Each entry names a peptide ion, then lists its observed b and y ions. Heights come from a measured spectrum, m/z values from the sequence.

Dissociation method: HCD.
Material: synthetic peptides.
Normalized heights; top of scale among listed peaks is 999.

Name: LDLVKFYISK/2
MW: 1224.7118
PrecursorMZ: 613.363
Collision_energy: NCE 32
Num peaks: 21
147.113 476 y1
229.118 632 b2
234.145 992 y2
342.202 786 b3
347.229 206 y3
393.231 130 y6^2
441.271 146 b4
442.766 98 y7^2
499.308 480 y8^2
510.292 239 y4
556.821 511 y9^2
569.366 44 b5
657.361 613 y5
716.434 182 b6
785.456 999 y6
879.497 315 b7
884.524 542 y7
992.582 157 b8
997.608 241 y8
1079.614 38 b9
1112.635 150 y9

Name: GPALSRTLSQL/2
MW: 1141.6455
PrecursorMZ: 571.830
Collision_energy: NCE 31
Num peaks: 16
132.102 217 y1
155.081 659 b2
226.119 694 b3
260.160 135 y2
339.203 112 b4
459.274 249 y8^2
543.319 103 y10^2
582.336 91 b6
683.383 124 b7
717.425 150 y6
796.468 397 b8
804.457 999 y7
883.500 445 b9
917.541 539 y8
988.579 655 y9
1011.558 294 b10

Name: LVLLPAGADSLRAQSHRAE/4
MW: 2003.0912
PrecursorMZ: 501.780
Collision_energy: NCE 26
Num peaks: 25
213.160 150 b2
326.244 91 b3
385.539 2 y10^3
423.881 4 y11^3
439.328 16 b4
447.560 4 y12^3
466.568 9 y13^3
477.747 2 y8^2
490.247 4 y14^3
512.258 2 y4
522.597 999 y15^3
534.289 6 y9^2
536.381 4 b5
560.292 89 y16^3
577.805 37 y10^2
597.987 4 y17^3
635.318 51 y11^2
664.439 4 b7
670.837 15 y12^2
699.348 177 y13^2
727.348 2 y6
734.866 123 y14^2
783.393 258 y15^2
798.385 3 y7
839.935 4 y16^2

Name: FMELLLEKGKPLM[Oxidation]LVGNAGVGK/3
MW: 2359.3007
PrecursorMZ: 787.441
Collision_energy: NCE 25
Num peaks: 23
147.113 148 y1
204.134 324 y2
279.116 287 b2
360.224 82 y4
408.159 485 b3
521.243 377 b4
586.329 530 y12^2
602.326 348 y7
634.327 391 b5
678.887 263 y14^2
701.394 332 y8
742.935 326 y15^2
747.411 115 b6
807.456 656 y16^2
814.478 209 y9
863.998 999 y17^2
876.454 138 b7
920.540 825 y18^2
961.514 144 y10
977.082 278 y19^2
1041.603 334 y20^2
1079.094 122 b20^2
1189.665 130 b10

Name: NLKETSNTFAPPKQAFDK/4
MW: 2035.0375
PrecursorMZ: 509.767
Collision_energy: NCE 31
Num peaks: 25
147.113 168 y1
228.134 90 b2
262.140 52 y2
310.840 64 y8^3
394.201 53 b7^2
409.208 46 y3
417.224 112 y11^3
417.229 112 y7^2
444.725 51 b8^2
465.756 999 y8^2
480.245 39 y4
484.249 32 y13^3
501.274 435 y9^2
518.259 30 b9^2
574.809 129 y10^2
586.320 50 b5
603.644 64 y16^3
608.304 125 y5
625.332 156 y11^2
641.339 36 y17^3
673.352 125 b6
682.354 69 y12^2
787.394 61 b7
833.452 205 y7
930.504 201 y8

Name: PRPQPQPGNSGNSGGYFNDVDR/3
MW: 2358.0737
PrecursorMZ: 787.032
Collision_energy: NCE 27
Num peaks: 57
175.119 156 y1
195.111 18 y3^2
240.140 15 b4^2
254.161 410 b2
288.666 43 b5^2
290.146 76 y2
351.214 18 b3
352.696 152 b6^2
383.180 34 y6^2
389.214 135 y3
401.222 27 b7^2
429.733 27 b8^2
464.712 29 y7^2
479.272 380 b4
486.754 75 b9^2
504.241 101 y4
530.270 106 b10^2
558.781 51 b11^2
565.249 30 y10^2
576.325 15 b5
615.802 200 b12^2
618.284 277 y5
622.271 14 y11^2
659.318 192 b13^2
687.829 94 b14^2
694.297 23 y13^2
704.384 999 b6
716.340 84 b15^2
751.319 15 y14^2
765.353 496 y6
797.871 112 b16^2
828.356 641 y16^2
858.458 110 b8
871.406 20 b17^2
928.416 178 y7
928.427 178 b18^2
940.912 153 y18^2
972.501 140 b9
985.437 307 y8
985.941 43 b19^2
1035.475 23 b20^2
1042.459 567 y9
1053.467 88 y20^2
1059.533 39 b10
1092.988 16 b21^2
1116.554 113 b11
1129.491 341 y10
1131.518 58 y21^2
1230.597 72 b12
1243.534 102 y11
1300.555 169 y12
1374.651 20 b14
1387.587 106 y13
1431.672 17 b15
1501.630 27 y14
1558.652 42 y15
1655.704 103 y16

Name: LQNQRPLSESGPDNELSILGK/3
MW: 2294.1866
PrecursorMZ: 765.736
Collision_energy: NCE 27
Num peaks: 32
147.113 132 y1
204.134 384 y2
242.150 533 b2
317.218 255 y3
425.748 65 b7^2
469.264 40 b8^2
517.334 165 y5
533.786 135 b9^2
543.295 573 y10^2
571.806 226 y11^2
577.302 129 b10^2
605.812 107 b11^2
615.322 120 y12^2
630.419 183 y6
640.353 146 b5
759.461 67 y7
833.395 121 b15^2
850.489 93 b7
873.504 76 y8
906.479 142 y17^2
933.453 76 b17^2
937.521 72 b8
970.508 458 y18^2
988.531 90 y9
1027.529 999 y19^2
1066.564 144 b9
1085.584 292 y10
1091.559 104 y20^2
1142.605 163 y11
1153.596 135 b10
1210.617 216 b11
1229.637 140 y12

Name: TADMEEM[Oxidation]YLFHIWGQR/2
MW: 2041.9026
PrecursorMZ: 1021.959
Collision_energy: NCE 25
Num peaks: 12
360.199 761 y3
546.278 960 y4
659.362 697 y5
748.361 140 y11^2
796.421 999 y6
878.403 691 y13^2
935.916 195 y14^2
943.490 926 y7
987.343 143 b8
1056.574 448 y8
1384.555 250 b11
1497.639 476 b12

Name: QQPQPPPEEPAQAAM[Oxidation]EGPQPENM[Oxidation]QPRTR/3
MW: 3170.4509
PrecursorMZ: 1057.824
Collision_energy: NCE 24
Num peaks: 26
175.119 5 y1
257.124 623 b2
354.177 127 b3
402.711 7 y6^2
459.732 18 y7^2
482.236 332 b4
529.320 6 y4
572.780 71 y9^2
579.289 46 b5
685.336 7 y11^2
713.846 34 y12^2
778.368 7 y13^2
851.885 6 y14^2
887.404 9 y15^2
918.457 6 y7
922.923 8 y16^2
1031.479 40 b9
1047.500 12 y8
1070.997 82 y19^2
1135.518 30 y20^2
1248.566 60 y22^2
1297.092 216 y23^2
1345.619 999 y24^2
1409.648 17 y25^2
1426.686 94 y12
1458.174 453 y26^2